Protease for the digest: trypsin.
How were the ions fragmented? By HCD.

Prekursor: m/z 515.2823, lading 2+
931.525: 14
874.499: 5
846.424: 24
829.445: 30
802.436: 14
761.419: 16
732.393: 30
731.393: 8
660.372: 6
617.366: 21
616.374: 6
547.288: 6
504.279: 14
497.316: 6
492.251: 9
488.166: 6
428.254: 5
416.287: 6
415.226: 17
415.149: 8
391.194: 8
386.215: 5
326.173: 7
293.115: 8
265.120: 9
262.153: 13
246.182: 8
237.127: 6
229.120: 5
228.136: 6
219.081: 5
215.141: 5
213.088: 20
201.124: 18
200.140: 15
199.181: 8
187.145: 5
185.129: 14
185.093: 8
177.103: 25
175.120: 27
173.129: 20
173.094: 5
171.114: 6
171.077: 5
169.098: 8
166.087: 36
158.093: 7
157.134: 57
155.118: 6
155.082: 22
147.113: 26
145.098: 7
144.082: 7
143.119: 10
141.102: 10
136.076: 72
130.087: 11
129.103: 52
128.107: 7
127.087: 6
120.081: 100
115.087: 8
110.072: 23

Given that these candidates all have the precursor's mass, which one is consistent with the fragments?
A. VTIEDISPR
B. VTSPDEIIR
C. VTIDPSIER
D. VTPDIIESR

Pick D, VTPDIIESR.

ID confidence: 99%
Matched peaks:
y1-NH3 158.093
a2 173.129
y1 175.120
b2 201.124
y2 262.153
internal-PDI 326.173
y3 391.194
y7²⁺ 415.226
y4 504.279
y5 617.366
y6 732.393
y7 829.445